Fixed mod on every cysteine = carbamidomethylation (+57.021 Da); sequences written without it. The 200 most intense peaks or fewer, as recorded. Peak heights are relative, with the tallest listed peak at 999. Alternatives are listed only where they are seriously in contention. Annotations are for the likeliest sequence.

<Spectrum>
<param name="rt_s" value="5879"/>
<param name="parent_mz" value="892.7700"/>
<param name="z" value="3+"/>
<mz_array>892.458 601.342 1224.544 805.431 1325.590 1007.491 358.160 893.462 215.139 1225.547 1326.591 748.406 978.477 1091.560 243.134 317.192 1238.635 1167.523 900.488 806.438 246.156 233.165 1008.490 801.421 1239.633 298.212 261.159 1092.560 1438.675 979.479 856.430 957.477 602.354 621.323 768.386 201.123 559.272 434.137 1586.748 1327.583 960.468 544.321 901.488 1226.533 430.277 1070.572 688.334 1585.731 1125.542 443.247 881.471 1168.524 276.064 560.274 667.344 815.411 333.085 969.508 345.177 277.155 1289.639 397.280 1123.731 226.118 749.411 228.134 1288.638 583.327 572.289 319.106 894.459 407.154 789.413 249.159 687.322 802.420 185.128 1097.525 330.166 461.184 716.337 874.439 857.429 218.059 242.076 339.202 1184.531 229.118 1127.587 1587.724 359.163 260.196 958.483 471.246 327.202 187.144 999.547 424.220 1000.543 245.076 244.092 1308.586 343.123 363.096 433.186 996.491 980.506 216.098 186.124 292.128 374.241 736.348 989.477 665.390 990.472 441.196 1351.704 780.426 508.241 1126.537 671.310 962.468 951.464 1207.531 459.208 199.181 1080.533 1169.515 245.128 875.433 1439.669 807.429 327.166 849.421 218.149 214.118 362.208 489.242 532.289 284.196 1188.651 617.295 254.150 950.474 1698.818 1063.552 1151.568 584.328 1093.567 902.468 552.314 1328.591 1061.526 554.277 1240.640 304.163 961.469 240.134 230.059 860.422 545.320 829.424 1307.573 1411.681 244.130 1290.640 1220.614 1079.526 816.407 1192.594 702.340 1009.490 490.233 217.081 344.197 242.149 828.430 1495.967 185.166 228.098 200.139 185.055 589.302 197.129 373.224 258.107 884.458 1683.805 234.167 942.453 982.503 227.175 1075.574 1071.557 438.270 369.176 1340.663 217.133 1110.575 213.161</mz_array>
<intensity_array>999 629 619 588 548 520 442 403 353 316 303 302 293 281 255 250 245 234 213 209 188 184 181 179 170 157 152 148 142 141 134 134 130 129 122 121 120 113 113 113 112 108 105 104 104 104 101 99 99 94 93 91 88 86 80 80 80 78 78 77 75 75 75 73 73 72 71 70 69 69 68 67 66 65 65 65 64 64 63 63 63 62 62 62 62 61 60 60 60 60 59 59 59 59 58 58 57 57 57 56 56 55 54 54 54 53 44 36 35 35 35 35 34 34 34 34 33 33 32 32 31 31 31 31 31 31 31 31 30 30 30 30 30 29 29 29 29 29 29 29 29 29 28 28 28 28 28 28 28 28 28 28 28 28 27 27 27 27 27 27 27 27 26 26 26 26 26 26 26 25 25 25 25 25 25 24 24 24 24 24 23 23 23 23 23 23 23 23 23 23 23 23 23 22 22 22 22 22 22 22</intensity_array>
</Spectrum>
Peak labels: 200.139 int. NL-CO, 201.123 int. DI-CO, 215.139 a2, 217.081 int. TD, 218.059 int. GC, 228.134 int. NL, 229.118 int. DI, 233.165 int. IF-CO, 234.167 int. IF-CO iso1, 243.134 b2, 244.130 int. DK, 245.076 int. ED, 246.156 y2, 249.159 int. YI-CO, 261.159 int. IF, 276.064 int. CD, 277.155 int. YI, 292.128 int. SGF, 317.192 y3, 319.106 int. TGC, 327.166 int. TDK-H2O, 330.166 a3, 333.085 int. GCD, 344.197 int. FIT-H2O, 345.177 int. TDK, 358.160 b3, 359.163 b3 iso1, 362.208 int. FIT, 363.096 int. CDS, 374.241 int. IFI, 407.154 int. DSGF, 424.220 int. YIF, 430.277 y4, 434.137 int. TGCD, 443.247 a4, 459.208 int. EDIT, 471.246 b4, 508.241 int. TDKY, 544.321 y5, 545.320 y5 iso1, 552.314 int. KYIF, 554.277 b5-H2O, 572.289 b5, 601.342 y6, 687.322 b6, 748.406 y7, 749.411 y7 iso1, 805.431 y8, 806.438 y8 iso1, 815.411 b7, 816.407 b7 iso1, 960.468 b8-H2O, 961.469 b8-H2O iso1, 962.468 b8-H2O iso2, 978.477 b8, 979.479 b8 iso1, 989.477 y10-H2O, 1007.491 y10, 1008.490 y10 iso1, 1009.490 y10 iso2, 1091.560 b9, 1092.560 b9 iso1, 1093.567 b9 iso2, 1151.568 y21-NH3++, 1167.523 y11, 1168.524 y11 iso1, 1220.614 b10-H2O, 1224.544 y12, 1225.547 y12 iso1, 1238.635 b10, 1239.633 b10 iso1, 1240.640 b10 iso2, 1307.573 y13-H2O, 1325.590 y13, 1326.591 y13 iso1, 1327.583 y13 iso2, 1328.591 y13 iso3, 1351.704 b11, 1438.675 y14, 1439.669 y14 iso1, 1585.731 y15, 1586.748 y15 iso1, 1698.818 y16
Putative peptide: IEDITDKYIFITGCDSGFGNLAAR
Estimated confidence: 99%
Chemical formula: C118H182N30O39S; Explained intensity: 60%; Backbone bonds with an ion: 20 of 23; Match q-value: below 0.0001; Source protein: Dehydrogenase/reductase SDR family member 9 (DHRS9, Q9BPW9); Residues: 24-47; Taxon: Homo sapiens; Measured neutral mass: 2675.288 Da; Order taken from the database: I1-E2, D15-S16, A23-R24
Probable second peptide in the scan: ALIVVPYAEGVIPDEAK (2+, m/z 892.50): 185.128 b2, 218.149 y2, 298.212 b3, 397.280 b4, 559.272 y5, 1288.638 y12

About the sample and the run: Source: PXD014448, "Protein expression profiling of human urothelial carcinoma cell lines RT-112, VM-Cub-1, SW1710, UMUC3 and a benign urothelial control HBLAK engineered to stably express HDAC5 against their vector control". The sample was sourced from Homo sapiens. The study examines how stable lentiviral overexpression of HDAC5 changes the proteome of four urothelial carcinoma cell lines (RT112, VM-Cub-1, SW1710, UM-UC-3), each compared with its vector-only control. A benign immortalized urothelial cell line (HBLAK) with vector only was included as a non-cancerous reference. Sample details: strain: RT-112; material: cultured cells; genotype: empty vector control; health: urothelial carcinoma; medium: DMEM GlutaMAX with 10% fetal calf serum. Digestion protease: trypsin. The peptide ions were fragmented by HCD; the mass spectrometer was Q Exactive.